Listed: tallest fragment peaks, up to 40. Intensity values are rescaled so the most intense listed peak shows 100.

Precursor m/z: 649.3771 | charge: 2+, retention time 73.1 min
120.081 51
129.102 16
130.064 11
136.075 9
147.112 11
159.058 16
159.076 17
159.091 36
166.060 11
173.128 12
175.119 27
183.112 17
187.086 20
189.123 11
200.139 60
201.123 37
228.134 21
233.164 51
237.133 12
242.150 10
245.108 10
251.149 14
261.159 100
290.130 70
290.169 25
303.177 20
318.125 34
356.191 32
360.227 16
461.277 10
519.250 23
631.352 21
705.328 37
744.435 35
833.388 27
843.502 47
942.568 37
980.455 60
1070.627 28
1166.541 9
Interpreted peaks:
175.119  y_1+
200.139  a_2+
228.134  b_2+
356.191  b_3+
631.352  y_5+
744.435  y_6+
843.502  y_7+
942.568  y_8+
1070.627  y_9+
Top hit: NLQVVLQQLSR
Assignment confidence: 0.99
PTMs: none
Elemental formula: C56H100N18O17
Intensity explained: 28%
Protein: Centriolin (Cntrl, A2AL36)
Species: Mus musculus
Stretches of unproven order: N1-L2, Q7-S10
Likely also present: MWFQWSEQR (2+, m/z 649.29): y_2+ 303.177, b_2+ 318.125, y_4+ 519.250, y_5+ 705.328, y_6+ 833.388, y_7+ 980.455, y_8+ 1166.541

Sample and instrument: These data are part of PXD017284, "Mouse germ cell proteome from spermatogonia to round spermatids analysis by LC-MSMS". The origin of the sample is Mus musculus. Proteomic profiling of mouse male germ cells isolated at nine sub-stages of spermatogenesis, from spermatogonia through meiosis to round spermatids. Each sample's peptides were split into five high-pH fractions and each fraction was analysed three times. Conditions of this sample: material: male germ cells; fraction: fraction 5. Proteolytic enzyme: trypsin. For these measurements the instrument was Q Exactive HF and fragmentation was done by HCD.